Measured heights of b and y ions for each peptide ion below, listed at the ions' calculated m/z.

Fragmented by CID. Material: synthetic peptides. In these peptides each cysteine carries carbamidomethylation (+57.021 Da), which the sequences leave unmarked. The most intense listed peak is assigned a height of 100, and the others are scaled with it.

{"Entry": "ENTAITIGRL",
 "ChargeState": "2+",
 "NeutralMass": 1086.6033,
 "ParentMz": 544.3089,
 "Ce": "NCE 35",
 "mz_array": [244.09, 280.18, 288.20, 336.72, 345.14, 345.22, 372.24, 416.18, 422.77, 458.31, 478.76, 529.26, 559.36, 630.31, 672.44, 743.39, 743.48, 800.41, 844.53, 956.52, 958.57],
 "intensity_array": [4, 1, 4, 1, 48, 48, 1, 6, 2, 22, 47, 14, 100, 3, 28, 12, 12, 1, 7, 3, 1],
 "ann": ["b2", "y5²⁺", "y2", "y6²⁺", "b3", "y3", "y7²⁺", "b4", "y8²⁺", "y4", "b9²⁺", "b5", "y5", "b6", "y6", "b7", "y7", "b8", "y8", "b9", "y9"]}

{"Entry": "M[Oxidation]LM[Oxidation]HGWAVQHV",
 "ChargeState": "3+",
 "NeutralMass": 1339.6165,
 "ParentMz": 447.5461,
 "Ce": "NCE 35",
 "mz_array": [192.11, 241.64, 255.15, 261.13, 273.11, 277.16, 301.62, 370.20, 383.20, 394.66, 398.71, 408.16, 430.18, 467.24, 479.72, 482.27, 540.76, 543.75, 545.22, 553.31, 597.30, 602.24, 612.28, 739.39, 788.32, 796.41, 859.36, 933.47, 958.43, 1086.49],
 "intensity_array": [1, 15, 15, 8, 5, 11, 4, 16, 28, 72, 44, 2, 59, 17, 11, 71, 100, 9, 14, 92, 38, 23, 22, 5, 6, 6, 10, 1, 2, 1],
 "ann": ["y3²⁺", "y4²⁺", "y2", "b2", "b4²⁺", "y5²⁺", "b5²⁺", "y6²⁺", "y3", "b6²⁺", "y7²⁺", "b3", "b7²⁺", "y8²⁺", "b8²⁺", "y4", "y9²⁺", "b9²⁺", "b4", "y5", "y10²⁺", "b5", "b10²⁺", "y6", "b6", "y7", "b7", "y8", "b8", "b9"]}

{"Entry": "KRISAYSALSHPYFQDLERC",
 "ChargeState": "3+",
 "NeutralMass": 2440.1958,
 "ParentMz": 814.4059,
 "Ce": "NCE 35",
 "mz_array": [243.16, 278.68, 285.20, 289.14, 335.15, 360.21, 398.29, 403.73, 439.25, 464.19, 484.22, 485.32, 495.79, 539.31, 556.36, 565.75, 577.28, 607.84, 614.28, 656.36, 682.81, 692.30, 719.42, 726.32, 737.89, 782.86, 806.45, 811.43, 818.38, 820.36, 861.90, 875.46, 877.49, 932.97, 943.43, 967.43, 978.95, 989.51, 990.57, 1022.47, 1054.03, 1077.61, 1079.01, 1130.49, 1214.66, 1227.55, 1311.72, 1364.61, 1451.64, 1474.78, 1564.72, 1621.85, 1635.76, 1722.79, 1885.85],
 "intensity_array": [1, 1, 1, 1, 5, 1, 1, 1, 2, 4, 1, 8, 1, 3, 2, 1, 32, 30, 25, 6, 4, 10, 3, 12, 7, 5, 3, 1, 1, 7, 1, 7, 6, 37, 2, 25, 1, 5, 16, 3, 12, 12, 11, 14, 28, 100, 1, 3, 4, 1, 1, 1, 1, 1, 1],
 "ann": ["b4²⁺", "b5²⁺", "b2", "y4²⁺", "y2", "b6²⁺", "b3", "b7²⁺", "b8²⁺", "y3", "y7²⁺", "b4", "b9²⁺", "b10²⁺", "b5", "y8²⁺", "y4", "b11²⁺", "y9²⁺", "b12²⁺", "y10²⁺", "y5", "b6", "y11²⁺", "b13²⁺", "y12²⁺", "b7", "b14²⁺", "y13²⁺", "y6", "y14²⁺", "b15²⁺", "b8", "b16²⁺", "y15²⁺", "y7", "y16²⁺", "b17²⁺", "b9", "y17²⁺", "b18²⁺", "b10", "y18²⁺", "y8", "b11", "y9", "b12", "y10", "y11", "b13", "y12", "b14", "y13", "y14", "y15"]}

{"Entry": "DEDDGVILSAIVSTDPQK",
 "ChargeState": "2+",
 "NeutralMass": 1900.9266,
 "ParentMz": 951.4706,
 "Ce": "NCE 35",
 "mz_array": [275.17, 360.10, 372.22, 475.13, 487.25, 532.15, 588.30, 631.22, 675.33, 714.41, 744.30, 774.40, 829.44, 857.39, 887.48, 893.96, 944.42, 958.52, 1015.46, 1045.55, 1128.54, 1158.64, 1227.61, 1271.72, 1314.64, 1370.79, 1415.69, 1427.81, 1530.72, 1542.84, 1627.77, 1657.86, 1755.83],
 "intensity_array": [1, 1, 23, 4, 18, 3, 17, 30, 98, 1, 30, 63, 9, 42, 51, 5, 1, 24, 19, 96, 48, 100, 76, 97, 20, 5, 12, 10, 31, 3, 1, 2, 6],
 "ann": ["y2", "b3", "y3", "b4", "y4", "b5", "y5", "b6", "y6", "y14²⁺", "b7", "y7", "y16²⁺", "b8", "y8", "y17²⁺", "b9", "y9", "b10", "y10", "b11", "y11", "b12", "y12", "b13", "y13", "b14", "y14", "b15", "y15", "b16", "y16", "b17"]}

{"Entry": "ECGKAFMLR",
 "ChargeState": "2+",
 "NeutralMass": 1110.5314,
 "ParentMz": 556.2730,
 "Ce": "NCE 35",
 "mz_array": [175.12, 238.10, 283.66, 288.20, 290.08, 319.18, 347.10, 347.15, 383.23, 411.74, 419.24, 469.22, 475.20, 491.75, 566.31, 637.35, 693.30, 765.44, 822.47, 824.34, 937.43, 982.50],
 "intensity_array": [10, 3, 1, 11, 9, 1, 3, 3, 4, 14, 24, 2, 3, 57, 53, 100, 3, 11, 54, 4, 7, 4],
 "ann": ["y1", "b4²⁺", "y4²⁺", "y2", "b2", "y5²⁺", "b3", "b6²⁺", "y6²⁺", "y7²⁺", "y3", "b8²⁺", "b4", "y8²⁺", "y4", "y5", "b6", "y6", "y7", "b7", "b8", "y8"]}

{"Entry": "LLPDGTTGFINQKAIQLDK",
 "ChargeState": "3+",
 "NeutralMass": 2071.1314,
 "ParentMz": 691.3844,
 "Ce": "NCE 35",
 "mz_array": [227.18, 252.14, 324.23, 375.22, 408.25, 439.26, 472.28, 496.28, 503.28, 529.30, 585.85, 597.32, 616.37, 659.38, 687.89, 738.41, 755.39, 785.44, 788.94, 815.50, 817.45, 849.46, 874.96, 902.46, 906.01, 923.49, 943.56, 963.52, 1015.55],
 "intensity_array": [2, 1, 1, 1, 1, 1, 1, 1, 1, 1, 1, 1, 100, 1, 1, 1, 1, 1, 1, 1, 1, 1, 1, 1, 1, 57, 1, 1, 1],
 "ann": ["b2", "y4²⁺", "b3", "y3", "y7²⁺", "b4", "y8²⁺", "b5", "y4", "y9²⁺", "y10²⁺", "b6", "y5", "y11²⁺", "y12²⁺", "y13²⁺", "b8", "b15²⁺", "y14²⁺", "y7", "y15²⁺", "b16²⁺", "y16²⁺", "b9", "b17²⁺", "y17²⁺", "y8", "b18²⁺", "b10"]}

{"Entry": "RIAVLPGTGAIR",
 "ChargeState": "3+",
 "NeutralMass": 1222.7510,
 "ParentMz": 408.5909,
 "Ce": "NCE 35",
 "mz_array": [171.12, 175.12, 259.16, 270.19, 277.19, 288.20, 325.72, 336.20, 341.23, 354.23, 359.24, 404.76, 416.26, 433.27, 440.30, 442.27, 468.78, 517.31, 525.33, 534.33, 553.38, 574.33, 650.43, 671.38, 707.46, 784.47, 808.50, 936.56],
 "intensity_array": [1, 1, 2, 2, 21, 1, 7, 82, 1, 3, 2, 1, 10, 2, 37, 2, 2, 2, 1, 1, 100, 5, 1, 10, 1, 1, 1, 1],
 "ann": ["b3²⁺", "y1", "y5²⁺", "b2", "b5²⁺", "y2", "b6²⁺", "y7²⁺", "b3", "b7²⁺", "y3", "b8²⁺", "y4", "b9²⁺", "b4", "y9²⁺", "b10²⁺", "y5", "b11²⁺", "y11²⁺", "b5", "y6", "b6", "y7", "b7", "y8", "b8", "b10"]}

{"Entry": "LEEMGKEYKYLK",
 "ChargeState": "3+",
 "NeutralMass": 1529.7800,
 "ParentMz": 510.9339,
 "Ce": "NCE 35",
 "mz_array": [147.11, 212.13, 243.13, 260.20, 276.18, 344.67, 357.71, 372.18, 409.19, 422.23, 423.26, 503.22, 514.79, 551.36, 560.24, 580.31, 636.30, 644.83, 688.33, 692.84, 709.36, 714.42, 817.38, 843.46, 971.56, 980.44, 1028.58, 1108.53, 1159.62, 1271.60],
 "intensity_array": [1, 1, 14, 1, 1, 1, 14, 3, 1, 1, 3, 1, 1, 1, 1, 15, 39, 100, 1, 3, 41, 3, 6, 2, 1, 1, 1, 1, 1, 1],
 "ann": ["y1", "y3²⁺", "b2", "y2", "y4²⁺", "b6²⁺", "y5²⁺", "b3", "b7²⁺", "y6²⁺", "y3", "b4", "y8²⁺", "y4", "b5", "y9²⁺", "b10²⁺", "y10²⁺", "b6", "b11²⁺", "y11²⁺", "y5", "b7", "y6", "y7", "b8", "y8", "b9", "y9", "b10"]}

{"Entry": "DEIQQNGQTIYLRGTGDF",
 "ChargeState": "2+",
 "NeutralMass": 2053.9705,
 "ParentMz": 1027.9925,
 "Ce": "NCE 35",
 "mz_array": [338.13, 358.16, 439.18, 486.22, 496.20, 521.27, 614.28, 652.30, 664.34, 721.36, 728.32, 765.39, 780.39, 785.34, 785.39, 849.42, 859.43, 905.96, 913.40, 928.45, 945.45, 970.48, 1014.45, 1041.54, 1127.53, 1142.58, 1270.64, 1290.60, 1327.66, 1403.68, 1441.71, 1559.78, 1569.77, 1616.80, 1697.82, 1717.85],
 "intensity_array": [1, 3, 2, 3, 5, 1, 5, 26, 1, 1, 5, 27, 3, 5, 5, 15, 10, 13, 9, 100, 19, 9, 6, 13, 24, 18, 3, 11, 14, 9, 12, 15, 7, 1, 2, 1],
 "ann": ["y3", "b3", "y4", "b4", "y5", "y9²⁺", "b5", "y6", "y12²⁺", "y13²⁺", "b6", "y7", "b13²⁺", "b7", "y14²⁺", "y15²⁺", "b15²⁺", "y16²⁺", "b8", "y8", "b17²⁺", "y17²⁺", "b9", "y9", "b10", "y10", "y11", "b11", "y12", "b12", "y13", "b13", "y14", "b14", "y15", "b15"]}

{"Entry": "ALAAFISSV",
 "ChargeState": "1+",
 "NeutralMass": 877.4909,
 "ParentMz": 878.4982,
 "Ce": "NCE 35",
 "mz_array": [256.17, 292.15, 327.20, 405.23, 474.27, 552.30, 587.36, 623.34, 674.39, 694.38, 761.42, 807.46],
 "intensity_array": [1, 1, 3, 3, 55, 11, 100, 7, 50, 9, 44, 1],
 "ann": ["b3", "y3", "b4", "y4", "b5", "y5", "b6", "y6", "b7", "y7", "b8", "y8"]}

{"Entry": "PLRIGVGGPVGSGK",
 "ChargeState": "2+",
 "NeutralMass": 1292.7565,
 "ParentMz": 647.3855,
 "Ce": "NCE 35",
 "mz_array": [204.13, 211.14, 291.17, 301.17, 347.22, 348.19, 367.25, 375.73, 379.21, 424.26, 447.26, 464.27, 473.80, 480.33, 502.31, 537.35, 542.32, 544.31, 545.82, 574.33, 598.86, 601.33, 636.42, 658.35, 693.44, 750.46, 757.42, 814.44, 847.51, 927.53, 946.58, 1003.60, 1083.63, 1090.64, 1147.66, 1196.71],
 "intensity_array": [10, 2, 16, 1, 1, 56, 33, 2, 1, 7, 5, 4, 6, 11, 4, 14, 28, 23, 5, 8, 19, 19, 41, 34, 27, 51, 11, 30, 8, 38, 100, 43, 10, 28, 26, 1],
 "ann": ["y2", "b2", "y3", "y7²⁺", "b7²⁺", "y4", "b3", "b8²⁺", "y9²⁺", "b9²⁺", "y5", "y11²⁺", "b10²⁺", "b4", "b11²⁺", "b5", "y12²⁺", "y6", "b12²⁺", "b13²⁺", "y13²⁺", "y7", "b6", "y8", "b7", "b8", "y9", "y10", "b9", "y11", "b10", "b11", "y12", "b12", "b13", "y13"]}